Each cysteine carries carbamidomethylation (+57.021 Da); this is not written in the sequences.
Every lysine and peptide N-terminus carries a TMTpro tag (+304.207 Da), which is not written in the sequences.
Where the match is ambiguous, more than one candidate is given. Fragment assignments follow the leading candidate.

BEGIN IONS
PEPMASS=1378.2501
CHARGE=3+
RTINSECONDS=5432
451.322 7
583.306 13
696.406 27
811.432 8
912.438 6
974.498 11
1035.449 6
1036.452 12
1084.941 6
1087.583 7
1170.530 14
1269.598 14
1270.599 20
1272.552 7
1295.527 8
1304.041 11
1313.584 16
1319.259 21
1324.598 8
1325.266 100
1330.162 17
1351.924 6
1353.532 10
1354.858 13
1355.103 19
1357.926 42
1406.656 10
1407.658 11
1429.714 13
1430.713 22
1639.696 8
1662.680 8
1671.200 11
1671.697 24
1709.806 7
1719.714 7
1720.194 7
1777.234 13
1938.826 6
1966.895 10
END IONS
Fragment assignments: 451.322 is y1 | 583.306 is b2 | 696.406 is y3 | 811.432 is y4 | 912.438 is b5 | 974.498 is y5 | 1035.449 is b15-H3PO4^2+ | 1087.583 is y6 | 1170.530 is b7 | 1269.598 is b8 | 1270.599 is b8 13C | 1406.656 is b9 | 1407.658 is b9 13C | 1429.714 is y9 | 1430.713 is y9 13C
First choice: YDNTNEEVHGM[Oxidation]FQS[Phospho]DEEYDNNNLYDNMK, very likely
Modifications: oxidation on M11 and phosphorylation on S14
Elemental formula: C159[13C]14H253N40[15N]4O67PS2
Intensity explained: 32%
Observed mass: 4131.728 Da
Order not fixed by the main ion series: Y1-D2, N3-N5, G10-D19, N26-M27

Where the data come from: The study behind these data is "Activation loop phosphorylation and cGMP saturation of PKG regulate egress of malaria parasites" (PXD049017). Sample species: Plasmodium falciparum 3D7. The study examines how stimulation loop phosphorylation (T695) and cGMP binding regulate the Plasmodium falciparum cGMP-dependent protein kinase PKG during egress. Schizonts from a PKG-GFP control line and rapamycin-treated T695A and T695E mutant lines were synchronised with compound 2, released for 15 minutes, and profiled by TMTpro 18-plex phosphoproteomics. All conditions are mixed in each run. Sample conditions: strain: 3D7; material: schizonts; treatment: compound 2 for 2 h then washout for 15 min; extract: phosphopeptides (SMOAC TiO2 and Fe-NTA), high pH reversed-phase fraction; tmt mix: PKG-GFP control, pkg T695A and pkg T695E lines (rapamycin treated), 3 biological x 2 technical replicates; fraction: 4. Digestion: trypsin. Precursors were fragmented using CID; instrument: Orbitrap Eclipse.